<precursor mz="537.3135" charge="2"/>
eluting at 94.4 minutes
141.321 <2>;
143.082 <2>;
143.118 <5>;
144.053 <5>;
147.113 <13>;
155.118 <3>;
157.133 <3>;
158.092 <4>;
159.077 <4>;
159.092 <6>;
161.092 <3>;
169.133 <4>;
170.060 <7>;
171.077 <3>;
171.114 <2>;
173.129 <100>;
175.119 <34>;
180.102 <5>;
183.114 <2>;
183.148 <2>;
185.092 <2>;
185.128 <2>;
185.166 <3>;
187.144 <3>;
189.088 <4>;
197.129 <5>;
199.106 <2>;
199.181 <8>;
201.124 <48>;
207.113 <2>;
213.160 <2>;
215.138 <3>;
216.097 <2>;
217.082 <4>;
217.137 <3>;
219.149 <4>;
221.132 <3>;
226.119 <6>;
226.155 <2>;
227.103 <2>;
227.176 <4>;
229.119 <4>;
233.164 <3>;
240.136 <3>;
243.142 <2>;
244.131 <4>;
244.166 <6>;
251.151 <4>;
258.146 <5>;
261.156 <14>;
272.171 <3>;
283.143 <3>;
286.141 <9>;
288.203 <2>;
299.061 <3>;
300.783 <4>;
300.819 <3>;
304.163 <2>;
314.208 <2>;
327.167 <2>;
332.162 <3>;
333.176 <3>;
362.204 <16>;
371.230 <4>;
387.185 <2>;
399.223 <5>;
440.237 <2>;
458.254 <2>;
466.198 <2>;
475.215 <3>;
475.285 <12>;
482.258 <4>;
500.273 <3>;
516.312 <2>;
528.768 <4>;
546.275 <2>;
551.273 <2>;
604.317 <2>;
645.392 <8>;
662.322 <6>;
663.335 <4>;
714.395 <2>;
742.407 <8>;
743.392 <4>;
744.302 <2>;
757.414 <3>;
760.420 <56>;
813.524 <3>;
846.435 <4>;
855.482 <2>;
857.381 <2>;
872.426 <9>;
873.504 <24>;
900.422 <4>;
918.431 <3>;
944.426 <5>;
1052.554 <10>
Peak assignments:
147.113: y1
261.156: y2
362.204: y3
475.285: y4
645.392: y6
760.420: y7
873.504: y8
201.124: b2
314.208: b3
244.131: y2-NH3
742.407: y7-H2O
743.392: y7-NH3
183.114: b2-H2O
173.129: a2
143.118: internal-GI-CO
171.114: internal-GI
187.144: internal-LT-CO
197.129: internal-LT-H2O
199.181: internal-LI-CO
215.138: internal-LT
216.097: internal-TN
227.176: internal-LI
229.119: internal-ID
286.141: internal-IDG
399.223: internal-LIDG
Plausible peptides:
  SLIDGILTNK, secure
Modified residues: none; Monoisotopic mass: 1072.6128 Da; Taxon: Rattus norvegicus; Observed mass: 1072.612 Da; Stretches of unproven order: S1-L2, G5-I6

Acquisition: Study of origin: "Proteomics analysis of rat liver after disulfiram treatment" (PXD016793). The origin of the sample is Rattus norvegicus. Sample details: strain: Sprague-Dawley; material: liver; treatment: disulfiram; dose: 100 mg/kg body weight; medium: standard diet; time: 12 weeks. The protease here was trypsin. Spectra were recorded on Q Exactive using HCD fragmentation.